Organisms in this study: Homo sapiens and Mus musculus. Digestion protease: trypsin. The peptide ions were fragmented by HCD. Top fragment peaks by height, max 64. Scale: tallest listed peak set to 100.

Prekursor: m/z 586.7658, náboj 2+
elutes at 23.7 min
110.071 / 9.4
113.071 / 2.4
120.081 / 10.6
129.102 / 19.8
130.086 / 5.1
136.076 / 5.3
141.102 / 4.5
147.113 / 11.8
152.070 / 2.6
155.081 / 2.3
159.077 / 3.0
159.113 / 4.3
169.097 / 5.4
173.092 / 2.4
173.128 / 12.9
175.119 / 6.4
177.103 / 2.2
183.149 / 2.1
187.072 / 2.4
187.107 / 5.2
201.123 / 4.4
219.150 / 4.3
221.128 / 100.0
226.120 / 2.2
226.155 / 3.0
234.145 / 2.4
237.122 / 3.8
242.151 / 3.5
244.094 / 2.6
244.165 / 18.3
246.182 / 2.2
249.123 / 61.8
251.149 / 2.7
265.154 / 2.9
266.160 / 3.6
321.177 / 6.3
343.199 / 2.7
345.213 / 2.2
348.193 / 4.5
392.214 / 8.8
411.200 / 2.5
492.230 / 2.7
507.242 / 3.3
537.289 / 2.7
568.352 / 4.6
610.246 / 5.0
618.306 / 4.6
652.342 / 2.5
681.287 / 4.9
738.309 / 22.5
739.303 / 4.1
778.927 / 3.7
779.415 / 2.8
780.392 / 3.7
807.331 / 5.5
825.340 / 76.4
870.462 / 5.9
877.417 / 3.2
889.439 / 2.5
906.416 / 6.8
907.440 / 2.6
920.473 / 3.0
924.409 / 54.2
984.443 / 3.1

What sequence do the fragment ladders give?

At charge 2+, a precursor m/z of 586.7658 gives a neutral mass of 1171.517 Da.

y fragments, read from the C-terminus, starting with one water and one proton (19.018):
y1 147.113: +128.095 = K
y2 234.145: +87.032 = S
y3 321.177: +87.032 = S
y4 392.214: +71.037 = A
y5 507.242: +115.028 = D
y6 610.246: +103.004 = C
y7 681.287: +71.041 = A
y8 738.309: +57.022 = G
y9 825.340: +87.031 = S
y10 924.409: +99.069 = V
The whole peptide (MH+) lies 248.12 above the last y ion, matching possibly F + T

b ladder as read from the N-terminus, with a proton (1.007) as the base:
b2 249.123: +248.116 = possibly F + T
b3 348.193: +99.070 = V

Sequence with mass gaps: [248.116]VSGACDASSK.

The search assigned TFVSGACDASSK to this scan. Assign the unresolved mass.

The gap of 248.116 is TF, calculated 248.116.
The peptide's calculated mass is 1171.518 Da.

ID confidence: high
Peak assignments: Imm-F (120.081), y1-H2O (129.102), y1-NH3 (130.086), y1 (147.113), internal-AS (159.077), internal-VS-CO (159.113), internal-VS-H2O (169.097), internal-DA (187.072), internal-VS (187.107), a2 (221.128), y2 (234.145), b2 (249.123), y3 (321.177), b3 (348.193), y4 (392.214), y5 (507.242), y6 (610.246), y7 (681.287), y8 (738.309), y9-H2O (807.331), y9 (825.340), y10 (924.409)